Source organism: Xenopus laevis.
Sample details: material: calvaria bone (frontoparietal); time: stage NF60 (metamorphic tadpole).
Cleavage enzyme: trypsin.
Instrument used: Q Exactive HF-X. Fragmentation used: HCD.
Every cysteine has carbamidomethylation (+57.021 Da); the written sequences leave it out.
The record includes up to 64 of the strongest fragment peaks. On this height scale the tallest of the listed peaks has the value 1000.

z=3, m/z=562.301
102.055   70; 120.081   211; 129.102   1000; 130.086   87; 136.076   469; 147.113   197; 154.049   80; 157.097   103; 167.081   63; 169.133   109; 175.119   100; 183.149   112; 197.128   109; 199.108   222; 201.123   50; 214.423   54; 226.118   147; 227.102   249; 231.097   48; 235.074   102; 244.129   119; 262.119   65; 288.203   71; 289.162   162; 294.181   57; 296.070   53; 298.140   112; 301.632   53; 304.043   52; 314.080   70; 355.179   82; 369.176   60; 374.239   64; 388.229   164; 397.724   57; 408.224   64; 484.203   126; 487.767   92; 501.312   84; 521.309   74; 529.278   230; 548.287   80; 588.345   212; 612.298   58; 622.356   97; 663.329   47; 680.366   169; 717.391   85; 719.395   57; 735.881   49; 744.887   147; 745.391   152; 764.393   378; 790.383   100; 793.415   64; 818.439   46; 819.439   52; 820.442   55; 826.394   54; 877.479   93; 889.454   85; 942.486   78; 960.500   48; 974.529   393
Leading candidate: VPEAADKPIGGLENFK (0.99)
Modifications: none | Elemental formula: C76H121N19O24 | Theoretical neutral mass: 1683.8832 Da | Intensity explained: 50% | Bond coverage: 9 of 15 | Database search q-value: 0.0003 | Protein match: Uncharacterized protein (XELAEV_18036817mg, A0A974CB87) | Neutral mass: 1683.881 Da
Annotation: 147.11 -> y1, 294.18 -> y2, 408.22 -> y3, 764.39 -> y7, 877.48 -> y8, 974.53 -> y9, 487.77 -> y9²⁺, 680.37 -> y13²⁺, 744.89 -> y14²⁺, 793.42 -> y15²⁺, 529.28 -> y15³⁺, 197.13 -> b2, 129.10 -> y1-H2O, 130.09 -> y1-NH3, 735.88 -> y14-H2O²⁺, 169.13 -> a2, 298.14 -> internal-PEA, 369.18 -> internal-PEAA, 484.20 -> internal-PEAAD, 612.30 -> internal-PEAADK, 102.06 -> E immonium, 120.08 -> F immonium, 745.39 -> y14²⁺+i